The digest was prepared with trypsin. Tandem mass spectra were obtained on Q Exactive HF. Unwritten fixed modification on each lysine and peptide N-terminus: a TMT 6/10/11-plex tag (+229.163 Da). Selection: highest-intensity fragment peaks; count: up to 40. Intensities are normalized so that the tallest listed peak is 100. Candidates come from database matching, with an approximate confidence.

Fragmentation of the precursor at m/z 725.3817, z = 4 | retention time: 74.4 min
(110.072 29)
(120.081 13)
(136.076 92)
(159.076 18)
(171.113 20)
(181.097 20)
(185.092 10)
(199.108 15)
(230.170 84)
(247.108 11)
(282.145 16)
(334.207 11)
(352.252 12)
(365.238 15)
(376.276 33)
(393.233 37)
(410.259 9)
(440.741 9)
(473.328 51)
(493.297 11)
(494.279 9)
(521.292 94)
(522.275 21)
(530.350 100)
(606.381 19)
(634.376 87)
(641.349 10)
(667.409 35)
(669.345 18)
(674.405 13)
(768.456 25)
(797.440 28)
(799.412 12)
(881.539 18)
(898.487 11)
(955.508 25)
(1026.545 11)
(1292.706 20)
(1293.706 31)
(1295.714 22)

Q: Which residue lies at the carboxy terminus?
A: K, that is, lysine.

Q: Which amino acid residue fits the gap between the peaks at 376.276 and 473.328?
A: Gap of 97.052 observed, consistent with residue mass 97.053 for proline (P).

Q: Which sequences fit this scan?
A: {"YQLYTGAEPTTSEFTVLTHGPK": "high, 99%"}

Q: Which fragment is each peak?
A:
110.07,immonium H
120.08,immonium F
136.08,immonium Y
159.08,int TG
171.11,int PT-CO
181.10,int PT-H2O
199.11,int PT
230.17,tag ion
334.21,y4++
365.24,a1
376.28,y1
393.23,b1
473.33,y2
493.30,a2
521.29,b2
530.35,y3
606.38,a3
634.38,b3
667.41,y4
768.46,y5
797.44,b4
881.54,y6
898.49,b5
955.51,b6
1026.55,b7

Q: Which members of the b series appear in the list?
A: b1, b2, b3, b4, b5, b6 and b7.

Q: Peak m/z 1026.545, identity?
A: The peak at m/z 1026.545 comes from b7, that is, the first 7 residues (YQLYTGA), charge 1+.